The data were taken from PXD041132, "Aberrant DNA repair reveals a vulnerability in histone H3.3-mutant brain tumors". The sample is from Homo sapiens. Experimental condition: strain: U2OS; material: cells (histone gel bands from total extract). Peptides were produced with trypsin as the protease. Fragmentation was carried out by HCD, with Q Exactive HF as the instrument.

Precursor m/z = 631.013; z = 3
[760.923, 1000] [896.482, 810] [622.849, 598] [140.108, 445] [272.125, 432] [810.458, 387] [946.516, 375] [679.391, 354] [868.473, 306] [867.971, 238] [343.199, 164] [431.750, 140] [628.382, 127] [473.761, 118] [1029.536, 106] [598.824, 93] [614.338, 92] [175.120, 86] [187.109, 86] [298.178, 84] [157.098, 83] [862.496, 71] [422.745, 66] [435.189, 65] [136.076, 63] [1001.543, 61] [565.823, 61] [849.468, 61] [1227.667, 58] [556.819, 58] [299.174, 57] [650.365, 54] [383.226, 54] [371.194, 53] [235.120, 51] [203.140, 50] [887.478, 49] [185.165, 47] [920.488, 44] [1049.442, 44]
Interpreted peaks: y1 at 175.120, y5 at 628.382, y6++ at 383.226, y7 at 862.496, y7++ at 431.750, y10++ at 622.849, y11++ at 679.391, y12++ at 760.923, y13++ at 810.458, y14++ at 867.971, y15++ at 896.482, b2 at 157.098, b3 at 272.125, b4 at 371.194, b9 at 1029.536, y7-H2O++ at 422.745, y10-NH3 at 1227.667, y10-NH3++ at 614.338, y15-H2O++ at 887.478, a4 at 343.199, a9 at 1001.543, internal PH at 235.120, internal GDVY at 435.189, imm. Y at 136.076, y14++ isotope at 868.473
Assignment: VGDVYIPREPHTK[Propionyl]APR (good, 85%)
Mods: propionylation on K13 | Elemental formula: C85H135N25O24 | Source protein: Serine/arginine-rich splicing factor 8 (SRSF8, Q9BRL6) | Protein positions: 40-55 | Protein's organism: Homo sapiens | Measured neutral mass: 1890.017 Da | Order taken from the database: P7-E9, T12-P15